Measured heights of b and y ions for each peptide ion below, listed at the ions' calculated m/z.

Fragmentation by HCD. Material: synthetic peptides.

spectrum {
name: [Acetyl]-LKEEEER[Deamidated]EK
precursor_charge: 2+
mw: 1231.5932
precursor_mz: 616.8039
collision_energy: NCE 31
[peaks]
#1 147.113/0.32 [y1+]
#2 276.155/0.56 [y2+]
#3 284.197/0.09 [b2+]
#4 413.239/0.34 [b3+]
#5 433.241/0.09 [y3+]
#6 539.257/1.00 [y8++]
#7 542.282/0.10 [b4+]
#8 562.283/0.13 [y4+]
#9 671.325/0.09 [b5+]
#10 691.326/0.17 [y5+]
#11 800.367/0.11 [b6+]
#12 820.368/0.45 [y6+]
#13 949.411/0.66 [y7+]
#14 1077.506/0.10 [y8+]
}

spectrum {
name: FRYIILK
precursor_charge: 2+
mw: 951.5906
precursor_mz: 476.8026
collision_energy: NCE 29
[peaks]
#1 147.113/0.51 [y1+]
#2 260.197/0.27 [y2+]
#3 290.666/0.03 [b4++]
#4 304.177/0.03 [b2+]
#5 347.208/0.03 [b5++]
#6 373.281/0.04 [y3+]
#7 467.240/0.03 [b3+]
#8 580.324/0.42 [b4+]
#9 649.428/0.04 [y5+]
#10 693.408/1.00 [b5+]
#11 806.492/0.69 [b6+]
}

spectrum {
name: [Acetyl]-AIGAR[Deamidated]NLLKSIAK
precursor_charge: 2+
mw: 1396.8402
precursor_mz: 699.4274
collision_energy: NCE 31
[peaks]
#1 147.113/0.34 [y1+]
#2 218.150/0.59 [y2+]
#3 227.139/0.32 [b2+]
#4 284.160/1.00 [b3+]
#5 331.234/0.08 [y3+]
#6 355.198/0.42 [b4+]
#7 418.266/0.44 [y4+]
#8 443.790/0.03 [y8++]
#9 490.798/0.07 [b9++]
#10 522.332/0.09 [y9++]
#11 534.314/0.03 [b10++]
#12 546.361/0.29 [y5+]
#13 557.851/0.11 [y10++]
#14 586.362/0.67 [y11++]
#15 626.326/0.07 [b6+]
#16 642.904/0.44 [y12++]
#17 659.445/0.26 [y6+]
#18 739.410/0.22 [b7+]
#19 772.529/0.21 [y7+]
#20 852.494/0.08 [b8+]
#21 886.572/0.98 [y8+]
#22 1043.657/0.17 [y9+]
#23 1067.621/0.10 [b10+]
#24 1114.694/0.07 [y10+]
#25 1171.716/0.31 [y11+]
#26 1180.705/0.04 [b11+]
#27 1251.742/0.02 [b12+]
}

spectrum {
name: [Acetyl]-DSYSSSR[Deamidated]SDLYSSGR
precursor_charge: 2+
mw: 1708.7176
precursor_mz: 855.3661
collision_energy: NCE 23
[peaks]
#1 175.119/0.07 [y1+]
#2 232.140/0.12 [y2+]
#3 319.172/0.26 [y3+]
#4 406.204/0.88 [y4+]
#5 408.140/0.41 [b3+]
#6 495.172/0.39 [b4+]
#7 569.268/0.44 [y5+]
#8 651.800/0.11 [y12++]
#9 682.352/0.13 [y6+]
#10 733.331/0.09 [y13++]
#11 776.847/0.11 [y14++]
#12 797.379/0.29 [y7+]
#13 884.411/1.00 [y8+]
#14 1041.496/0.19 [y9+]
#15 1128.528/0.33 [y10+]
#16 1215.560/0.35 [y11+]
#17 1302.592/0.36 [y12+]
}

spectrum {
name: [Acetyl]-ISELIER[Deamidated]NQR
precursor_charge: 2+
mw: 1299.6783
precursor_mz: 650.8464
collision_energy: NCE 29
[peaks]
#1 175.119/0.18 [y1+]
#2 243.134/0.29 [b2+]
#3 352.178/0.07 [y5++]
#4 372.177/0.99 [b3+]
#5 408.720/0.06 [y6++]
#6 417.220/0.41 [y3+]
#7 485.261/0.89 [b4+]
#8 574.306/0.31 [y4+]
#9 598.345/0.20 [b5+]
#10 703.348/0.95 [y5+]
#11 816.432/1.00 [y6+]
#12 929.516/0.38 [y7+]
#13 1058.559/0.08 [y8+]
#14 1145.591/0.06 [y9+]
}

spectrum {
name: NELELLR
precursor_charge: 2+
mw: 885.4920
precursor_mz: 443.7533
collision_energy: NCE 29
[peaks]
#1 175.119/0.18 [y1+]
#2 244.093/0.33 [b2+]
#3 288.203/0.16 [y2+]
#4 357.177/0.06 [b3+]
#5 401.287/0.27 [y3+]
#6 530.330/0.79 [y4+]
#7 643.414/1.00 [y5+]
#8 772.456/0.11 [y6+]
}

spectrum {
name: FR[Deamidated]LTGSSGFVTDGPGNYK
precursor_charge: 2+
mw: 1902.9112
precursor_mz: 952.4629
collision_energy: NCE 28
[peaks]
#1 147.113/0.04 [y1+]
#2 305.161/0.78 [b2+]
#3 310.176/0.13 [y2+]
#4 418.245/0.29 [b3+]
#5 519.293/0.03 [b4+]
#6 578.293/0.14 [y5+]
#7 635.315/1.00 [y6+]
#8 750.342/0.25 [y7+]
#9 851.389/0.57 [y8+]
#10 950.458/0.27 [y9+]
#11 1097.526/0.12 [y10+]
#12 1154.548/0.29 [y11+]
#13 1241.580/0.36 [y12+]
#14 1328.612/0.15 [y13+]
#15 1385.633/0.36 [y14+]
#16 1486.681/0.37 [y15+]
#17 1599.765/0.42 [y16+]
}

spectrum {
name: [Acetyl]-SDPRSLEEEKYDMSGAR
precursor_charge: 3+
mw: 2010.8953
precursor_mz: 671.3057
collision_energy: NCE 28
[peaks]
#1 175.119/0.05 [y1+]
#2 390.210/0.15 [y4+]
#3 464.221/0.25 [y8++]
#4 521.250/0.35 [y5+]
#5 528.743/0.30 [y9++]
#6 593.264/0.10 [y10++]
#7 636.277/0.65 [y6+]
#8 688.820/0.15 [b11++]
#9 698.347/0.05 [b6+]
#10 746.334/0.15 [b12++]
#11 799.340/1.00 [y7+]
#12 827.389/0.15 [b7+]
#13 884.420/0.05 [y15++]
#14 927.435/0.10 [y8+]
#15 956.432/0.25 [b8+]
#16 1085.475/0.35 [b9+]
#17 1213.570/0.05 [b10+]
}

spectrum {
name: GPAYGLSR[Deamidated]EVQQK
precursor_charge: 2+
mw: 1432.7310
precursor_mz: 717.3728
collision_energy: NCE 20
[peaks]
#1 147.113/0.33 [y1+]
#2 155.081/0.12 [b2+]
#3 226.119/0.36 [b3+]
#4 275.171/0.38 [y2+]
#5 389.182/0.62 [b4+]
#6 403.230/0.72 [y3+]
#7 446.203/0.25 [b5+]
#8 502.298/0.37 [y4+]
#9 559.287/0.78 [b6+]
#10 604.817/0.78 [y10++]
#11 631.341/0.44 [y5+]
#12 640.336/0.20 [y11++]
#13 644.320/0.03 [b12++]
#14 646.320/0.22 [b7+]
#15 688.862/0.07 [y12++]
#16 788.426/0.24 [y6+]
#17 803.405/0.17 [b8+]
#18 875.458/0.92 [y7+]
#19 932.447/0.19 [b9+]
#20 988.542/0.30 [y8+]
#21 1031.516/0.46 [b10+]
#22 1045.564/1.00 [y9+]
#23 1159.574/0.23 [b11+]
#24 1208.627/0.20 [y10+]
#25 1279.664/0.07 [y11+]
#26 1287.633/0.21 [b12+]
}

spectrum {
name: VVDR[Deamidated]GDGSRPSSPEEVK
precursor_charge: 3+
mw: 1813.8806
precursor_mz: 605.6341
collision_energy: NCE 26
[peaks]
#1 147.113/0.02 [y1+]
#2 199.144/0.33 [b2+]
#3 246.181/0.06 [y2+]
#4 314.171/0.05 [b3+]
#5 471.256/0.02 [b4+]
#6 558.288/0.04 [y10++]
#7 586.799/0.12 [y11++]
#8 601.319/0.01 [y5+]
#9 644.312/0.08 [y12++]
#10 672.823/0.57 [y13++]
#11 751.366/0.12 [y14++]
#12 785.361/0.01 [b15++]
#13 808.879/1.00 [y15++]
#14 858.413/0.12 [y16++]
#15 872.436/0.02 [y8+]
}

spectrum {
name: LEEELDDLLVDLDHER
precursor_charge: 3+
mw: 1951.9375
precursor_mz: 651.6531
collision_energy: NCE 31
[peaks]
#1 175.119/0.14 [y1+]
#2 243.134/0.88 [b2+]
#3 304.162/0.06 [y2+]
#4 372.177/0.17 [b3+]
#5 392.683/0.03 [y6++]
#6 441.220/0.32 [y3+]
#7 442.217/0.17 [y7++]
#8 498.759/0.13 [y8++]
#9 501.219/0.09 [b4+]
#10 555.301/0.05 [y9++]
#11 556.247/0.22 [y4+]
#12 612.815/0.13 [y10++]
#13 669.331/0.44 [y5+]
#14 670.328/0.33 [y11++]
#15 726.870/0.23 [y12++]
#16 784.358/1.00 [y6+]
#17 791.391/0.13 [y13++]
#18 844.357/0.06 [b7+]
#19 855.913/0.24 [y14++]
#20 883.427/0.89 [y7+]
#21 920.434/0.06 [y15++]
#22 957.441/0.06 [b8+]
#23 996.511/0.63 [y8+]
#24 1109.595/0.17 [y9+]
#25 1224.622/0.13 [y10+]
#26 1339.649/0.18 [y11+]
}